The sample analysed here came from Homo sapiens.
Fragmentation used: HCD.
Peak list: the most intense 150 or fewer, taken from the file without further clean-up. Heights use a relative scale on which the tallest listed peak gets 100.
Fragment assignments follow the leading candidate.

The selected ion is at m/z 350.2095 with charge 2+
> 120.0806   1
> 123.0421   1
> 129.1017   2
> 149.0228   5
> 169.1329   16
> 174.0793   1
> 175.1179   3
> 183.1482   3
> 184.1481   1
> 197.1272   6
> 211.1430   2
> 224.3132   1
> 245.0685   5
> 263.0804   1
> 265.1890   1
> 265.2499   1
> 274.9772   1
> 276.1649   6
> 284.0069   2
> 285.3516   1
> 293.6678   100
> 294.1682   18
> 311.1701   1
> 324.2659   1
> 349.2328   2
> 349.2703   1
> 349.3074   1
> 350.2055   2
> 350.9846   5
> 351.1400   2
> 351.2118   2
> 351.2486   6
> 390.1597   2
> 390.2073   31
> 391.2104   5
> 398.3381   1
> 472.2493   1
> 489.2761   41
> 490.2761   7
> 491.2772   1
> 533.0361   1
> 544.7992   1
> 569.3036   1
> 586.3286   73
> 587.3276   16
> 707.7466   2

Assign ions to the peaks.
175.1179 = y1 | 276.1649 = y2 | 390.2073 = y3 | 489.2761 = y4 | 586.3286 = y5 | 293.6678 = y5^2 | 211.1430 = b2 | 472.2493 = y4-NH3 | 569.3036 = y5-NH3 | 183.1482 = a2 | 169.1329 = int(PV-CO) | 197.1272 = int(PV) | 311.1701 = int(PVN) | 294.1682 = y5^2 isotope | 391.2104 = y3 isotope | 490.2761 = y4 isotope | 491.2772 = y4 2nd isotope | 587.3276 = y5 isotope

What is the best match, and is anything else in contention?
IPVNTR [secure, 99%]

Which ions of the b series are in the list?
b2.

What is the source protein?
Leucine-rich repeat-containing protein 4B (LRRC4B, Q9NT99), residues 84 to 89 (not unique: other genes encoding it, 1).

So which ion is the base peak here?
The peak at m/z 293.6678 comes from y5^2, that is, the last 5 residues (PVNTR), charge 2+.